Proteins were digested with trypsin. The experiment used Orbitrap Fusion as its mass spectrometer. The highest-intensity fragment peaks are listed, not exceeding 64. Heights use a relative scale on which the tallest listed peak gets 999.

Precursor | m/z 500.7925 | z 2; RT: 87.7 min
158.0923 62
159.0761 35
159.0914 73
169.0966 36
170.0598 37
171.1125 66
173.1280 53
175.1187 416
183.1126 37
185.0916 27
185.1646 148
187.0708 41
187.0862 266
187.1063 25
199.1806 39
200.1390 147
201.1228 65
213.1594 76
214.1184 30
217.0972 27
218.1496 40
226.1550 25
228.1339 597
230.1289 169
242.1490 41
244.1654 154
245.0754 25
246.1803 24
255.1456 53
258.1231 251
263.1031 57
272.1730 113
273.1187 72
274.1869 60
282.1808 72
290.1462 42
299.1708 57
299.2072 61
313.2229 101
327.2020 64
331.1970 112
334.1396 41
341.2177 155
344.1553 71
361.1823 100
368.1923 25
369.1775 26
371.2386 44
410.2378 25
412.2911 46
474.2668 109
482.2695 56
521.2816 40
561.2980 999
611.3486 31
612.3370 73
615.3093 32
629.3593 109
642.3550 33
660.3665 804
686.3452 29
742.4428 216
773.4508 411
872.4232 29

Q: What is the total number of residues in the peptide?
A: The peptide is 10 residues long.

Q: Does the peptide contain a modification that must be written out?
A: The answer is no.

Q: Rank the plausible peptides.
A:
1. GGILVSLADR [almost certain]

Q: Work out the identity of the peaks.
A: y1-NH3 = 158.0923; internal AD-CO = 159.0761; internal VS-H2O = 169.0966; internal GI = 171.1125; internal SL-CO = 173.1280; y1 = 175.1187; internal SL-H2O = 183.1126; internal LV-CO = 185.1646; internal AD = 187.0708; internal VS = 187.1063; a3 = 200.1390; internal SL = 201.1228; internal LV = 213.1594; b3 = 228.1339; y2-NH3 = 273.1187; y2 = 290.1462; a4 = 313.2229; b4 = 341.2177; y3-NH3 = 344.1553; y3 = 361.1823; y4 = 474.2668; y5 = 561.2980; y6-H2O = 642.3550; y6 = 660.3665; y7 = 773.4508

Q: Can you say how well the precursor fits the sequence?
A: -0.8 ppm, based on a calculated m/z of 500.7929.